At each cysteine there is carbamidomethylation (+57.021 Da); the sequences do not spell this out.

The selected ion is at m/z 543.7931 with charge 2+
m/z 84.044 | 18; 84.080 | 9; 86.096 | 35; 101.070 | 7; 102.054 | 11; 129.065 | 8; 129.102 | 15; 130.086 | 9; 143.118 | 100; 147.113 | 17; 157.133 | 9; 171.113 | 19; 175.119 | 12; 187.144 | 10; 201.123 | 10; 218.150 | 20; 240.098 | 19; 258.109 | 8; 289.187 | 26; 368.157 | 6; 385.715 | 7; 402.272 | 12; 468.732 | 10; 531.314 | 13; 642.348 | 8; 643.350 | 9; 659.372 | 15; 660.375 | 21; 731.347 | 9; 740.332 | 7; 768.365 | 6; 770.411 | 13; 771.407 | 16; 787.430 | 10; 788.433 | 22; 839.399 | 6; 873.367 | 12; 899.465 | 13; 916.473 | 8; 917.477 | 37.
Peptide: GLEQQELAAK, probability 0.99
Calculated mass: 1085.5717 Da; Matched intensity: 65%; Bonds covered: 8 of 9; Protein match: NADH dehydrogenase [ubiquinone] 1 alpha subcomplex subunit 6 (KIW84_044824, A0A9D4XIP4); Species: Pisum sativum; Neutral mass: 1085.572 Da; Order not shown by the fragments: G1-L2
Marked peaks:
m/z 84.044 | 18 immonium E-H2O; 84.080 | 9 immonium K-NH3; 86.096 | 35 immonium L/I; 101.070 | 7 immonium Q; 102.054 | 11 immonium E; 129.065 | 8 unknown; 129.102 | 15 y1-H2O; 130.086 | 9 y1-NH3; 143.118 | 100 a2; 147.113 | 17 y1; 157.133 | 9 unknown; 171.113 | 19 b2; 175.119 | 12 unknown; 187.144 | 10 unknown; 201.123 | 10 y2-NH3; 218.150 | 20 y2; 240.098 | 19 int. EQ-H2O; 258.109 | 8 int. EQ; 289.187 | 26 y3; 368.157 | 6 unknown; 385.715 | 7 unknown; 402.272 | 12 y4; 468.732 | 10 unknown; 531.314 | 13 y5; 642.348 | 8 y6-NH3; 643.350 | 9 unknown; 659.372 | 15 y6; 660.375 | 21 unknown; 731.347 | 9 unknown; 740.332 | 7 unknown; 768.365 | 6 unknown; 770.411 | 13 y7-NH3; 771.407 | 16 unknown; 787.430 | 10 y7; 788.433 | 22 unknown; 839.399 | 6 unknown; 873.367 | 12 unknown; 899.465 | 13 unknown; 916.473 | 8 y8; 917.477 | 37 unknown.

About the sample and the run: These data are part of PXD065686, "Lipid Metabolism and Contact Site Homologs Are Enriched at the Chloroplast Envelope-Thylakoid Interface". The sample was prepared from Lathyrus oleraceus. The sample: material: chloroplast membrane fraction; extract: sucrose gradient membrane fraction, in-gel tryptic digest. Proteins were digested with trypsin. Run on Orbitrap Eclipse.